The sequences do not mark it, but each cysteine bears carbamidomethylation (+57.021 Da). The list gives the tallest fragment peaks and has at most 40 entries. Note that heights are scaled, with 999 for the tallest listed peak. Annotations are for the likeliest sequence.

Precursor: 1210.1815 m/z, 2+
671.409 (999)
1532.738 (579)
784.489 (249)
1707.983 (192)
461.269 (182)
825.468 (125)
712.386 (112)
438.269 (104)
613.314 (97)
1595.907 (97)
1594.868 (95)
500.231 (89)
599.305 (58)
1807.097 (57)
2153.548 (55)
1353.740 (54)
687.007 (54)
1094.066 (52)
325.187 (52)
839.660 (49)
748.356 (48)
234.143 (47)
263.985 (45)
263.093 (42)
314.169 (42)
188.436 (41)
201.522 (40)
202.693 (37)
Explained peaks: 234.143 (y2), 461.269 (y4), 671.409 (y6), 784.489 (y7), 1353.740 (y12), 1594.868 (y14), 1707.983 (y15), 314.169 (b3), 500.231 (b5), 613.314 (b6), 712.386 (b7), 825.468 (b8), 325.187 (internal PIN), 438.269 (internal NILP)
Proposed peptide: IAEEGIVLLQNNNNILPINLSK - high, 90%
Modified residues: none | Chemical formula: C107H183N29O34 | Theoretical neutral mass: 2418.3482 Da | Cleavages seen: 10 of 21 | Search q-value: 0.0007 | Stretches of unproven order: I1-E3, E4-G5, L9-Q10, N11-I15, P17-I18, N19-L20, S21-K22

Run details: Sample organism: Flavobacterium johnsoniae. Digestion was done with trypsin. The mass spectrometer used for acquisition was Q Exactive Plus. Fragments with a clear isotope pattern were recalculated as singly charged ions.